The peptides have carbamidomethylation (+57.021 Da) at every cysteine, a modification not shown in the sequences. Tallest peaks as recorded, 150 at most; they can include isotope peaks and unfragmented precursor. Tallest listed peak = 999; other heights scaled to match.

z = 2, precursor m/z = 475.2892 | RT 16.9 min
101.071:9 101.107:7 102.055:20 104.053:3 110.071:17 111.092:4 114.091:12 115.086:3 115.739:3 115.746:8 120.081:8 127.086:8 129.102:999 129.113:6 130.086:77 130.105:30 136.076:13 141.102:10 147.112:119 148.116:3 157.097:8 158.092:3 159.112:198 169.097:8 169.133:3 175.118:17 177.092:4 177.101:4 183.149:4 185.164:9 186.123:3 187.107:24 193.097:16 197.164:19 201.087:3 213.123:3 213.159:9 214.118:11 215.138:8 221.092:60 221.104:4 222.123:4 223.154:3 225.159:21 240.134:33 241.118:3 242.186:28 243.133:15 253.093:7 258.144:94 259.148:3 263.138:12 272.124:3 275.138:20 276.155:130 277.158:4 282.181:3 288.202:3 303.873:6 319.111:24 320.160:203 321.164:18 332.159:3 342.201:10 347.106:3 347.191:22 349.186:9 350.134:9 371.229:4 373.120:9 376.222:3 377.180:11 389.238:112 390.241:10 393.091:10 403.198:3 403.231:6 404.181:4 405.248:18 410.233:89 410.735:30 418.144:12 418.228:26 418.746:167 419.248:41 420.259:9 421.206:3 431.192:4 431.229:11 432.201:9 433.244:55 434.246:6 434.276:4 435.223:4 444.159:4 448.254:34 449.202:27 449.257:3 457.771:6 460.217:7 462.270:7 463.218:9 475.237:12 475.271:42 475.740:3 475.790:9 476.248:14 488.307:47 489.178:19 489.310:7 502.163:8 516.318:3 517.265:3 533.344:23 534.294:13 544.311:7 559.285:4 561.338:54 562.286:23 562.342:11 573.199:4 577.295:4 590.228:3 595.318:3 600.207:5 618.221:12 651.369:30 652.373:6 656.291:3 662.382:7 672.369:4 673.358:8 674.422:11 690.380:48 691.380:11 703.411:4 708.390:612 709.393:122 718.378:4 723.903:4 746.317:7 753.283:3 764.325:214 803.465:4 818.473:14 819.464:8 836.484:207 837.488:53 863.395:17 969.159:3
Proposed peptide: IKGYVIEK - near certain
Calculated monoisotopic mass: 948.5644 Da; Mass error: -0.6 ppm; Intensity explained: 76%; Bond coverage: 7 of 7; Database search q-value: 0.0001; Protein's organism: Homo sapiens; Residues whose order the peaks leave open: none
Fragment ions:
| m/z | ion |
|---|---|
| 101.107 | Imm-K |
| 102.055 | Imm-E |
| 129.102 | y1-H2O |
| 130.086 | y1-NH3 |
| 130.105 | y1-H2O isotope |
| 136.076 | Imm-Y |
| 147.112 | y1 |
| 148.116 | y1 isotope |
| 185.164 | internal VI-CO |
| 186.123 | internal KG |
| 193.097 | internal GY-CO |
| 213.159 | internal VI |
| 215.138 | internal IE-CO |
| 221.092 | internal GY |
| 225.159 | b2-NH3 |
| 242.186 | b2 |
| 243.133 | internal IE |
| 258.144 | y2-H2O |
| 259.148 | y2-H2O isotope |
| 263.138 | internal YV |
| 276.155 | y2 |
| 277.158 | y2 isotope |
| 282.181 | b3-NH3 |
| 320.160 | internal GYV |
| 321.164 | internal GYV isotope |
| 342.201 | internal VIE |
| 349.186 | internal KGY |
| 371.229 | y3-H2O |
| 376.222 | internal YVI |
| 389.238 | y3 |
| 390.241 | y3 isotope |
| 410.233 | y7-NH3 2+ |
| 410.735 | y7-NH3 2+ isotope |
| 418.746 | y7 2+ |
| 419.248 | y7 2+ isotope |
| 433.244 | internal GYVI |
| 434.246 | internal GYVI isotope |
| 434.276 | a4 |
| 448.254 | internal KGYV |
| 449.257 | internal KGYV isotope |
| 462.270 | b4 |
| 488.307 | y4 |
| 489.310 | y4 isotope |
| 533.344 | a5 |
| 544.311 | b5-NH3 |
| 561.338 | b5 |
| 562.342 | b5 isotope |
| 651.369 | y5 |
| 652.373 | y5 isotope |
| 674.422 | b6 |
| 690.380 | y6-H2O |
| 691.380 | y6-H2O isotope |
| 708.390 | y6 |
| 709.393 | y6 isotope |
| 803.465 | b7 |
| 818.473 | y7-H2O |
| 819.464 | y7-NH3 |
| 836.484 | y7 |
| 837.488 | y7 isotope |

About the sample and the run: Species: Homo sapiens. Cleavage enzyme: trypsin. Note that the data were acquired on Q Exactive with HCD fragmentation.